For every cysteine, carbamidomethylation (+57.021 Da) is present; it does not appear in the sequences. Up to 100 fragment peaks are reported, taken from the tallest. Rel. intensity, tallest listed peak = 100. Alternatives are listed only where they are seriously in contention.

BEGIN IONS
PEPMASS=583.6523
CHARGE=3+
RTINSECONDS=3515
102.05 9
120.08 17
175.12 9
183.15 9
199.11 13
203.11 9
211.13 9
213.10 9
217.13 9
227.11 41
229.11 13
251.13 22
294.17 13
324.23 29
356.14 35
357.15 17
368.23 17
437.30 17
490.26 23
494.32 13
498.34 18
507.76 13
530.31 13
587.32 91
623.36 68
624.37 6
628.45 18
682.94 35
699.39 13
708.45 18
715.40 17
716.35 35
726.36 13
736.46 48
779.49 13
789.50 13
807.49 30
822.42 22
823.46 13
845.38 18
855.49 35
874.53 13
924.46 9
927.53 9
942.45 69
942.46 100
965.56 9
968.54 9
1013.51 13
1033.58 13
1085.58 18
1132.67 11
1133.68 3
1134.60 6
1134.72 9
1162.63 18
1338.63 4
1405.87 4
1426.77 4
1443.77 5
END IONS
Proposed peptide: PLLIGELAPEEPSLDR
Posterior probability: 0.90
PTMs: none
Precursor error: -0.3 ppm
Matched intensity: 54%
Fragment assignments: y8 = 942.46; y5 = 587.32; b6 = 623.36; b7 = 736.46; y6 = 716.35; b8 = 807.49; b3 = 324.23; y4 = 490.26; y11²⁺ = 628.45; y9-H2O²⁺ = 498.34; a7 = 708.45; y7 = 845.38; b11 = 1162.63; b4 = 437.30; y6-NH3 = 699.39; b5 = 494.32; b8-H2O = 789.50; y9 = 1013.51; b10 = 1033.58; y5²⁺ = 294.17; y1 = 175.12; a2 = 183.15; b2 = 211.13; y8-H2O = 924.46; a11 = 1134.60; b6 iso1 = 624.37

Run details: The peptides come from proteins digested with trypsin. Fragments were measured at unit resolution, so match them within 0.5 m/z.